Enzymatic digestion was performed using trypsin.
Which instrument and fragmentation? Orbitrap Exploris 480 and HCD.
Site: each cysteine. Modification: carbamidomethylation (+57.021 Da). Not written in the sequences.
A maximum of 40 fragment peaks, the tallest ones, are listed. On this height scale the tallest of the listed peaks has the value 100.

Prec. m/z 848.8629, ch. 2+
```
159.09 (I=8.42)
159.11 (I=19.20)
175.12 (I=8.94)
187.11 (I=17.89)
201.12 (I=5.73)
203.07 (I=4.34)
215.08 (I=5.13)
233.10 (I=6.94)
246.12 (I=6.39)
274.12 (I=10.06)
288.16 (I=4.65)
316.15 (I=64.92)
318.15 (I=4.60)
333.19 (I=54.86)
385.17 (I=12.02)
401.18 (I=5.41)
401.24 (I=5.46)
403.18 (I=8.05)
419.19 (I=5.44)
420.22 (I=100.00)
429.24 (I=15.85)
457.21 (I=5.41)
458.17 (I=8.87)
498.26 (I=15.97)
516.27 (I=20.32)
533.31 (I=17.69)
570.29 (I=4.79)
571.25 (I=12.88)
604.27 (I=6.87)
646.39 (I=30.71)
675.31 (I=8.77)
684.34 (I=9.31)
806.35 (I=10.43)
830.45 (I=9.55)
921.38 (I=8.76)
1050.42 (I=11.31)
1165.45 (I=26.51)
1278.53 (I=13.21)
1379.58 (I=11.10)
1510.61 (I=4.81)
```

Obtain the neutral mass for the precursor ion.
Take the m/z, subtract 1.00728, multiply what remains by 2, and you get 1695.711 Da.

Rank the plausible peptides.
SVMTLDEDMAANEDR [99%]

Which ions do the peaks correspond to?
y1 = 175.12; y5 = 604.27; y6 = 675.31; y7 = 806.35; y8 = 921.38; y9 = 1050.42; y10 = 1165.45; y12 = 1379.58; y13 = 1510.61; b2 = 187.11; b3 = 318.15; b4 = 419.19; b12 = 1278.53; b4-H2O = 401.18; a2 = 159.11

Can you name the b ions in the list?
b2, b3, b4 and b12.

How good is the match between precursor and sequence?
Since the calculated m/z is 848.8613, the error works out to +1.9 ppm.